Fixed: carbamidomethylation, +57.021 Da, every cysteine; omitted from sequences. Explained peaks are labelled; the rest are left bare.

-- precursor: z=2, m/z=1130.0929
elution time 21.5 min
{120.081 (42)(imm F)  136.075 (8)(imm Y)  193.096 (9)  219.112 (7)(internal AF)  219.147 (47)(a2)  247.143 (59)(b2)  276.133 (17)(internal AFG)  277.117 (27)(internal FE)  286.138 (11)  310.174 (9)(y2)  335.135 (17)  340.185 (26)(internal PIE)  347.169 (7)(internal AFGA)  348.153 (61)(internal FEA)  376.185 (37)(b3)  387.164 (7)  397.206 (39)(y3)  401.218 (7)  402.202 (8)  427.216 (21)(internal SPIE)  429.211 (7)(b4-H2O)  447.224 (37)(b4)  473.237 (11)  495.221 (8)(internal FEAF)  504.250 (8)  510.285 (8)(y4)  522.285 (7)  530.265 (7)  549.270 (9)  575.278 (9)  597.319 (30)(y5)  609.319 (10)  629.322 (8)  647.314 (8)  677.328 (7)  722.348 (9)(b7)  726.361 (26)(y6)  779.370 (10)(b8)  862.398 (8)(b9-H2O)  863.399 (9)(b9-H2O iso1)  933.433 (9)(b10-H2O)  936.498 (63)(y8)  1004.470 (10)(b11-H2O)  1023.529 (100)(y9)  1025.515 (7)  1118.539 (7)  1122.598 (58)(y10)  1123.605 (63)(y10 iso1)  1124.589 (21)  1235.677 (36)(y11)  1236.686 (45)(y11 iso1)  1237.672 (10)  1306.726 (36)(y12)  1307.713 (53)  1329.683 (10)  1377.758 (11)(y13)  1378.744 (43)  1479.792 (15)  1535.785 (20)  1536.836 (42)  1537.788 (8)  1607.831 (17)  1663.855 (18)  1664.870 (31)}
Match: VFEAFGAGTAAIVSPIESISYK selected as M+2
P(correct): 99%
Modifications: none
Elemental formula: C105H161N23O32
Monoisotopic mass: 2256.1678 Da
Intensity explained: 69%
Backbone bonds with an ion: 16 of 21
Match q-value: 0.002
From protein: Branched-chain-amino-acid aminotransferase (bcaA, Q54N47)
Organism: Dictyostelium discoideum
Precursor neutral mass: 2258.171 Da (M+2 peak)
Stretches of unproven order: V1-F2, F5-A7, P15-I16, Y21-K22

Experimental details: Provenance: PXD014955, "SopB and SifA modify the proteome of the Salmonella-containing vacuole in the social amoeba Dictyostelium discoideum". The study covers Dictyostelium discoideum and Salmonella enterica subsp. enterica serovar Typhimurium str. 14028S. Protease used: trypsin. The peptide ions were fragmented by HCD; the mass spectrometer was Q Exactive.